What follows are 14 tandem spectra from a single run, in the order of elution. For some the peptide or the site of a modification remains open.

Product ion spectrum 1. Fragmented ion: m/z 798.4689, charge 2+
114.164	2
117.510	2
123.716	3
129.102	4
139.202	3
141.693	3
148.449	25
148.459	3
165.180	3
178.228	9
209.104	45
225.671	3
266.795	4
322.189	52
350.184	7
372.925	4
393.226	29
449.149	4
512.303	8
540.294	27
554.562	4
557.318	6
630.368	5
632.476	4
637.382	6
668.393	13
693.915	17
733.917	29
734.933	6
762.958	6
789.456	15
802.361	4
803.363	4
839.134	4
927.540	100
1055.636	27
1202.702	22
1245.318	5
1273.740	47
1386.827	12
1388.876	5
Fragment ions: 927.540 (y8), 322.189 (b3), 1273.740 (y11), 209.104 (b2), 393.226 (b4), 540.294 (b5), 1055.636 (y9), 1202.702 (y10), 693.915 (y12++), 789.456 (precursor-NH3++), 668.393 (b6), 1386.827 (y12), 512.303 (a5), 630.368 (y5), 129.102 (y1-H2O)
Best hit: AHIAFKPTVAQQRK as its M+1 isotope (0.90)
Explained intensity: 73%
Residues whose order the peaks leave open: A1-H2, P7-V9, A10-K14

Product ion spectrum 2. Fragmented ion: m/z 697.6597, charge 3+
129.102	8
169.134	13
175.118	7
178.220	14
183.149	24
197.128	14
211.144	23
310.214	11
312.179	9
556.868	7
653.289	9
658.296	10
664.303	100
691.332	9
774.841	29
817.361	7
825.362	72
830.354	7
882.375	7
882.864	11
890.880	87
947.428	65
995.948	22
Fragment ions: 664.303 (y16+++), 890.880 (y14++), 825.362 (b14++), 947.428 (y15++), 774.841 (y12++), 183.149 (int. PL-CO), 211.144 (int. PL), 995.948 (y16++), 197.128 (b2), 169.134 (a2), 310.214 (b3), 312.179 (y2), 691.332 (precursor-H2O+++), 653.289 (y10++), 882.375 (y14-NH3++), 175.118 (y1)
Best hit: VPLMTNEEC(cam)QAGYREHR as its M+1 isotope (0.99)
Explained intensity: 89%
Residues whose order the peaks leave open: M4-T5, N6-E7, E8-R14

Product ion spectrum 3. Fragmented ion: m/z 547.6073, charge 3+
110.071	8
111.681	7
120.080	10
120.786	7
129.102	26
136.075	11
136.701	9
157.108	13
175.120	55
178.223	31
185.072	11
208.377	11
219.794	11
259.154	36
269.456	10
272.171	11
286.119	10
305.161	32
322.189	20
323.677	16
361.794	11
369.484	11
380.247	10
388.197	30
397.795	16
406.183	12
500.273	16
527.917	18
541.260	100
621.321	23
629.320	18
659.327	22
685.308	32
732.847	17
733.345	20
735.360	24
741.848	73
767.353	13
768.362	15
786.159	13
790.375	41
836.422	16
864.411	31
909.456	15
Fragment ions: 541.260 (precursor-NH3+++), 741.848 (y11++), 175.120 (y1), 259.154 (y3++), 685.308 (y10++), 864.411 (b7), 388.197 (y5++), 735.360 (b6), 621.321 (b5), 733.345 (y11-NH3++), 629.320 (y4-NH3), 732.847 (b11++), 323.677 (y4++), 500.273 (y3-NH3), 157.108 (y1-H2O), 136.075 (immonium Y)
Best hit: RLYGMNEEEWRR as its M+2 isotope (0.90)
Explained intensity: 55%
Residues whose order the peaks leave open: Y3-M5, W10-R11

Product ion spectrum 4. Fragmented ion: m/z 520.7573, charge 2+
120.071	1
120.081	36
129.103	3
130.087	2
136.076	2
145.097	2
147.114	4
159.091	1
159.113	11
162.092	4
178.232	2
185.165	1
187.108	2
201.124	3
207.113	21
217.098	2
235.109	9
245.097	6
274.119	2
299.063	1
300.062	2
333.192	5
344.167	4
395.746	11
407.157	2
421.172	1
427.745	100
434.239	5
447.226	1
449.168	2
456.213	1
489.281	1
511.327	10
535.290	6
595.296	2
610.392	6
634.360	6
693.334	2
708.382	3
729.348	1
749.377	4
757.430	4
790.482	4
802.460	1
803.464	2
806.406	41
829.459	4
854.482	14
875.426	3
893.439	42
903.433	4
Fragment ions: 893.439 (y8), 806.406 (y7), 120.081 (immonium F), 207.113 (a2), 235.109 (b2), 634.360 (y5), 535.290 (y4), 333.192 (y2), 434.239 (y3), 147.114 (y1), 749.377 (y6), 201.124 (int. VT), 129.103 (y1-H2O), 875.426 (y8-H2O), 407.157 (b4), 217.098 (b2-H2O), 274.119 (b3-H2O), 130.087 (y1-NH3), 447.226 (y8++), 159.091 (immonium W)
Best hit: FSGDVTTWK (0.99)
Explained intensity: 48%
Specificity: one end was not made by the enzyme
Residues whose order the peaks leave open: none

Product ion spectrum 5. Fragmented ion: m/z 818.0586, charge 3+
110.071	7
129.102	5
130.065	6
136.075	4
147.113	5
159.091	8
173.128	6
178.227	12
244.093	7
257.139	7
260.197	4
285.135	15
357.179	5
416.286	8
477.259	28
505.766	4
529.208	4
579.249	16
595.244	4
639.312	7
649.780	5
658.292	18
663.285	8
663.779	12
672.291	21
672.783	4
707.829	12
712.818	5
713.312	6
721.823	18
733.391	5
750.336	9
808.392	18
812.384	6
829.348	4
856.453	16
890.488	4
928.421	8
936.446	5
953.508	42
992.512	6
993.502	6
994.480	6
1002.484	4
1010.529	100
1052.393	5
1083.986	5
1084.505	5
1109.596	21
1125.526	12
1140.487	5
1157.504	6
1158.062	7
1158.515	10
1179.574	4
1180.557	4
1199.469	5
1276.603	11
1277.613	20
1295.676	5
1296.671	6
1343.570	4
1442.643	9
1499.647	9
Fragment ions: 1010.529 (y10), 953.508 (y9), 477.259 (y9++), 672.291 (b11++), 1109.596 (y11), 721.823 (b12++), 856.453 (y8), 579.249 (b10++), 285.135 (b2), 663.779 (b11-NH3++), 750.336 (b13++), 1442.643 (b12), 1499.647 (b13), 159.091 (immonium W), 663.285 (b11-H2O++), 416.286 (y4), 928.421 (b8), 257.139 (a2), 1158.062 (y21++), 110.071 (immonium H), 713.312 (b12-NH3++), 812.384 (precursor-NH3+++), 1157.504 (b10), 993.502 (y10-NH3), 1296.671 (y12 isotope), 1295.676 (y12), 1084.505 (y20++), 712.818 (b12-H2O++), 129.102 (y1-H2O), 147.113 (y1), 829.348 (b7), 260.197 (y2), 529.208 (b4), 505.766 (y10++), 1343.570 (b11)
Best hit: HFEDGKDVNDWVGPPNNN(deam)GVIK (0.80); HFEDGKDVNDWVGPPN(deam)NNGVIK (0.10); HFEDGKDVNDWVGPPNN(deam)NGVIK (0.10)
The peaks do not settle the modification site.

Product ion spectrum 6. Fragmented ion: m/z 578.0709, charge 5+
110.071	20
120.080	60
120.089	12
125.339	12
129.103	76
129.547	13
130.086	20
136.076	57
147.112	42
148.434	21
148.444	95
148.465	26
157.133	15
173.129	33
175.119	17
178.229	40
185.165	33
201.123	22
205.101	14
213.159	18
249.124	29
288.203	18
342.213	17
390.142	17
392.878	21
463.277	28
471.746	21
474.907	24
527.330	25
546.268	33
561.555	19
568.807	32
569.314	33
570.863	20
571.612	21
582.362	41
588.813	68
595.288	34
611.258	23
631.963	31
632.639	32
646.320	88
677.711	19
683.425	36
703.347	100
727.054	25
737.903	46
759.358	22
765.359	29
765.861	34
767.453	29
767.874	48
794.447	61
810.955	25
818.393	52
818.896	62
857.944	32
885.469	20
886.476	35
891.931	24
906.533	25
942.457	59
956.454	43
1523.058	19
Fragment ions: 703.347 (y11++), 646.320 (y10++), 588.813 (y9++), 818.896 (y13++ isotope), 120.080 (immonium F), 136.076 (immonium Y), 818.393 (y13++), 767.874 (y12++), 956.454 (y15++), 527.330 (y4-H2O), 891.931 (y14++), 759.358 (y12-NH3++), 392.878 (y9+++), 110.071 (immonium H), 288.203 (y2), 175.119 (y1)
Best hit: TPYHFPTMEFTENN(deam)DRTVC(cam)KEIR (0.85)
Explained intensity: 33%
Residues whose order the peaks leave open: T1-M8, D15-E21

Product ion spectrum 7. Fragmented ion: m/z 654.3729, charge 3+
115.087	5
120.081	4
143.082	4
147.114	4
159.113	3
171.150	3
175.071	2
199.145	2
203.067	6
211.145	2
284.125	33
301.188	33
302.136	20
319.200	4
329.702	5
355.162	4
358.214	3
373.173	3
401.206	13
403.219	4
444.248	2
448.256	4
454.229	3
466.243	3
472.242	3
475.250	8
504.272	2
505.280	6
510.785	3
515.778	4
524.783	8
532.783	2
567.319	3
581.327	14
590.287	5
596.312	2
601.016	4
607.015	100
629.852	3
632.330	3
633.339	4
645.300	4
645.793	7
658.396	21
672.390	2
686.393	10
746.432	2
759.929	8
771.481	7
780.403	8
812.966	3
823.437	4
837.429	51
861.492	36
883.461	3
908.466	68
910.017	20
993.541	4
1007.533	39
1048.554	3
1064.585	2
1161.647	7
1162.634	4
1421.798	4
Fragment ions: 607.015 (y19+++), 861.492 (y18++), 301.188 (y3), 658.396 (y6), 910.017 (y19++), 771.481 (y7), 329.702 (y6++), 115.087 (a2), 448.256 (y4), 147.114 (y1), 143.082 (b2), 120.081 (immonium F), 812.966 (y17++), 358.214 (int. PLF)
Best hit: AAPPTRPGAGAGSVLPLFPGK (0.90)
Explained intensity: 38%
Specificity: one end was not made by the enzyme
Residues whose order the peaks leave open: T5-V14, P16-L17, P19-G20

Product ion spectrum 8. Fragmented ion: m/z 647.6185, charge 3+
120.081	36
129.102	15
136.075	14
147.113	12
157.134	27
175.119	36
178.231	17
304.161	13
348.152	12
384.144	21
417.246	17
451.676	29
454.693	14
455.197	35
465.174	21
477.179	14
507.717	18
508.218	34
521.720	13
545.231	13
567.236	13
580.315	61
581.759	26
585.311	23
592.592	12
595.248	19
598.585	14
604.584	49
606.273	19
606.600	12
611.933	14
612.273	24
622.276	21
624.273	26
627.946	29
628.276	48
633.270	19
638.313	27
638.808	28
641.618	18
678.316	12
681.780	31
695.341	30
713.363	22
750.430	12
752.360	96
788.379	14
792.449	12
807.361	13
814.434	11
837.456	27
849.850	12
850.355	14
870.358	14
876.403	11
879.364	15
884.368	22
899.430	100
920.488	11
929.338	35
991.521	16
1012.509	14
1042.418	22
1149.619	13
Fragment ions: 899.430 (y7), 752.360 (y6), 580.315 (y4), 120.081 (immonium F), 175.119 (y1), 929.338 (b7), 695.341 (y5), 157.134 (a2), 1042.418 (b8), 465.174 (b7++), 595.248 (b9++), 641.618 (precursor-H2O+++), 417.246 (y3), 1012.509 (y8), 136.075 (immonium Y), 870.358 (y13-NH3++), 304.161 (y2), 521.720 (b8++), 678.316 (y5-NH3)
Best hit: ALQERDYIFGDYIER with an iron(III) ion in place of three protons (+52.911 Da) (unlocalised) (0.90)

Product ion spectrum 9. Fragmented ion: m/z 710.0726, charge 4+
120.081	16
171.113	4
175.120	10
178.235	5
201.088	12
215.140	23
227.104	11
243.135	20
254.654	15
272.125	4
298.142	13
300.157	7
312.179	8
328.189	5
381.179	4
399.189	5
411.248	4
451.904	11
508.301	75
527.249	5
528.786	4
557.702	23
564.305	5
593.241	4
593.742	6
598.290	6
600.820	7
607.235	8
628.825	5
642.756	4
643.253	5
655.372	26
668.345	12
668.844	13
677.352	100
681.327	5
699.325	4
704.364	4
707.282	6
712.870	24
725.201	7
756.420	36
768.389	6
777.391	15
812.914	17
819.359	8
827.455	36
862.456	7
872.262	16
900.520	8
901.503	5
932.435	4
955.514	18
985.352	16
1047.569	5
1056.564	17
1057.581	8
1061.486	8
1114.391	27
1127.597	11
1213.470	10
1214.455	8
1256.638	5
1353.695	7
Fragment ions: 677.352 (y12++), 508.301 (y4), 827.455 (y7), 756.420 (y6), 1114.391 (b9), 655.372 (y5), 712.870 (y13++), 215.140 (a2), 243.135 (b2), 955.514 (y8), 812.914 (y15++), 1056.564 (y9), 120.081 (immonium F), 872.262 (b7), 985.352 (b8), 254.654 (y4++), 777.391 (y14++), 668.844 (y12-NH3++), 298.142 (int. EAP), 201.088 (int. AE), 668.345 (y12-H2O++), 1127.597 (y10), 227.104 (int. PE), 451.904 (y12+++), 1213.470 (b10), 175.120 (y1), 312.179 (y2), 1353.695 (y12), 725.201 (b6), 300.157 (b3), 768.389 (y14-H2O++), 598.290 (int. PEATQA), 399.189 (int. PEAT), 564.305 (y10++), 628.825 (y11++), 328.189 (y5++), 1256.638 (y11), 527.249 (int. PEATQ), 272.125 (int. AEA), 704.364 (y13-NH3++), 411.248 (y3), 528.786 (y9++), 171.113 (int. VA)
Best hit: LEGEDQFLEVAEAPEATQATFPVHR, carrying an iron(III) ion in place of three protons (+52.911 Da) at an undetermined site (0.90)

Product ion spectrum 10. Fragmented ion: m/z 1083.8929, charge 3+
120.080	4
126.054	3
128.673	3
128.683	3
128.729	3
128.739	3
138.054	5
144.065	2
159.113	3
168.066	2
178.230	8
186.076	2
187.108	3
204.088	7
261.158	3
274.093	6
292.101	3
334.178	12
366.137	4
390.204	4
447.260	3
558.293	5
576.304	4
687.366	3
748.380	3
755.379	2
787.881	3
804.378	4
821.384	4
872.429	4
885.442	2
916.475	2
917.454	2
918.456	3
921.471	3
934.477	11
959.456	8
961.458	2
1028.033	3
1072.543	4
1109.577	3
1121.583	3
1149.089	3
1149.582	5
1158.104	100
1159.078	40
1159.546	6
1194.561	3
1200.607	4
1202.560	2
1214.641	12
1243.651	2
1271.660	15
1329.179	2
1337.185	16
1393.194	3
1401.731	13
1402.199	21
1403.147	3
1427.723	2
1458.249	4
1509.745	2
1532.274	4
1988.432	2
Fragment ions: 1158.104 (y20++), 1337.185 (y23++), 1271.660 (y22++), 334.178 (b3), 1214.641 (y21++), 934.477 (b8), 959.456 (y8), 558.293 (b5-H2O), 1149.582 (y20-NH3++), 1072.543 (y9), 821.384 (b7), 1458.249 (y25++), 576.304 (b5), 120.080 (immonium F), 1200.607 (y10), 872.429 (y7), 390.204 (int. FLE), 187.108 (b2), 447.260 (b4), 159.113 (a2), 1109.577 (y19++), 918.456 (b8-NH3 isotope), 1028.033 (y18++), 1393.194 (y24-NH3++), 1149.089 (y20-H2O++), 1427.723 (y12), 885.442 (y15++), 916.475 (b8-H2O), 917.454 (b8-NH3)
Best hit: SVFLEMNIPYSVVRGEQVQLSGTVYNYR as its M+1 isotope (0.99)
Explained intensity: 58%
Residues whose order the peaks leave open: S1-V2, S11-V13, R14-E16, Q17-V18, G22-R28

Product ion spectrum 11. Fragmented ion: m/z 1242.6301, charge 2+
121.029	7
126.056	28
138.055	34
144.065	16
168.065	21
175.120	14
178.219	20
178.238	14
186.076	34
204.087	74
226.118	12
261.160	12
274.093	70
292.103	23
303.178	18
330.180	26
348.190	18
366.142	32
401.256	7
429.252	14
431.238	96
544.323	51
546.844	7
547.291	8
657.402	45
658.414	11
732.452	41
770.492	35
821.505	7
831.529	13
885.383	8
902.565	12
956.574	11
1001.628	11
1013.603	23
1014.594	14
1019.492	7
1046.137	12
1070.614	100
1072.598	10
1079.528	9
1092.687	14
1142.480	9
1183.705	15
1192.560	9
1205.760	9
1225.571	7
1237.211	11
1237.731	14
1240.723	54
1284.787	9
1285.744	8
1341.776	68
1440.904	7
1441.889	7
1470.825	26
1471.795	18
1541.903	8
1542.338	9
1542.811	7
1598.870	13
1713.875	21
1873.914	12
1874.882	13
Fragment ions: 1070.614 (y9), 431.238 (y3), 1341.776 (y12), 1240.723 (y11), 544.323 (y4), 657.402 (y5), 770.492 (y6), 1470.825 (y13), 330.180 (b3-H2O), 1013.603 (y8), 1713.875 (y15), 348.190 (b3), 303.178 (y2), 1183.705 (y10), 429.252 (b4-H2O), 175.120 (y1), 1598.870 (y14), 1873.914 (y16), 261.160 (b2), 956.574 (y7), 1142.480 (b9), 885.383 (b7)
Best hit: IFSVYC(cam)DQETGLGGWLLIQQR as its M+1 isotope (0.99)
Explained intensity: 50%
Residues whose order the peaks leave open: I1-F2, V4-Y5

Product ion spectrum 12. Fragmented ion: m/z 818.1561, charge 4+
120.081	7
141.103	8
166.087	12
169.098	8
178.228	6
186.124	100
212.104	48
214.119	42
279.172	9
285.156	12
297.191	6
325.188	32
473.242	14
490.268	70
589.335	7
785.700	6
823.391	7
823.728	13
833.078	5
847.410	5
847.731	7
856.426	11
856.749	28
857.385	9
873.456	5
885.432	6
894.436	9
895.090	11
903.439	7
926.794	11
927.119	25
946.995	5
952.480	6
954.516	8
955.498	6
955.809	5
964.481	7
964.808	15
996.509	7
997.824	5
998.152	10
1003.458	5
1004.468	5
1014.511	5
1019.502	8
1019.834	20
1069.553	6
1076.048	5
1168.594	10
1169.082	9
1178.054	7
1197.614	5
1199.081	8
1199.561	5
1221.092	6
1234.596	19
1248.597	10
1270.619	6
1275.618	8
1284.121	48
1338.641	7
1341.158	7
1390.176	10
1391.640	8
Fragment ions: 186.124 (a2), 490.268 (y4), 214.119 (b2), 325.188 (int. PNL), 1019.834 (y26+++ isotope), 473.242 (y4-NH3), 285.156 (b3), 166.087 (y1), 998.152 (b26+++ isotope), 894.436 (b23+++), 279.172 (y2), 1019.502 (y26+++), 120.081 (immonium F), 589.335 (y5), 1341.158 (b23++), 847.410 (b15-H2O++), 997.824 (b26+++)
Best hit: NVAC(cam)WFVHNN(deam)GQGLIDGIHRDYIVPNLF (0.60); NVAC(cam)WFVHN(deam)NGQGLIDGIHRDYIVPNLF (0.10); NVAC(cam)WFVHNNGQGLIDGIHR(cit)DYIVPNLF (0.10)
The peaks do not settle the modification site.

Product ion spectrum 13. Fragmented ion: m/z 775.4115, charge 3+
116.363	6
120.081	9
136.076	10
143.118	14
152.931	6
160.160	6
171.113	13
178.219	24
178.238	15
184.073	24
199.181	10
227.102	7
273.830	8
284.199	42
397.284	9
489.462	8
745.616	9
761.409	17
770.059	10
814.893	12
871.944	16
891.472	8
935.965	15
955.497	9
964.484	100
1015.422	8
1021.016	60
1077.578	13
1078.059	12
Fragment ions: 964.484 (y18++), 1021.016 (y19++), 284.199 (b3), 761.409 (y7), 935.965 (y17++), 143.118 (a2), 1077.578 (y20++), 171.113 (b2), 814.893 (y15++), 397.284 (b4)
Best hit: GLLIGEIMSAVLSQEGIDSLTR and a sodium ion in place of a proton (+21.982 Da), position not fixed by the fragments (0.40)

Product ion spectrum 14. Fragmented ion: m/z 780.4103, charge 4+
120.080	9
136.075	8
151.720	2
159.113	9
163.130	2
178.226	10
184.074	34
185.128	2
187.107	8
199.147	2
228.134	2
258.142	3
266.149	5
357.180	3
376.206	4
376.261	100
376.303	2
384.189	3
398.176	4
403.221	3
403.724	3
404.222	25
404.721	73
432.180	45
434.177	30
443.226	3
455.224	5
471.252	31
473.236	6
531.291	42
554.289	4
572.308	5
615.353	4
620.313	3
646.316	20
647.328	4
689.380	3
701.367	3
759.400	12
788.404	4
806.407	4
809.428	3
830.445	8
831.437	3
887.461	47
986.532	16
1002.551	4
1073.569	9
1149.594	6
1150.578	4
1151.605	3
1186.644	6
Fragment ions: 887.461 (y9), 531.291 (y5), 646.316 (y6), 986.532 (y10), 759.400 (y7), 159.113 (a2), 1073.569 (b12), 120.080 (immonium F), 830.445 (y8), 136.075 (immonium Y), 187.107 (b2), 473.236 (b6), 1186.644 (b13), 1149.594 (y11), 572.308 (b7), 455.224 (b6-H2O), 266.149 (y5++), 554.289 (b7-H2O), 788.404 (b9-H2O), 806.407 (b9), 398.176 (int. SFY), 615.353 (int. PVALFS), 258.142 (b3), 701.367 (b8-H2O), 384.189 (b5-H2O), 403.221 (int. STLT), 357.180 (int. GALD), 228.134 (int. GAV)
Best hit: SVASGAVFSPVALFSTLTSFYVGALDPTASR (0.90)
Explained intensity: 39%
Specificity: one end was not made by the enzyme
Residues whose order the peaks leave open: S1-V2, S4-A6, F8-S9, P10-A12, F14-F20, P27-R31

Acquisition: Digested with trypsin. Run on Orbitrap Fusion Lumos, fragmented with HCD.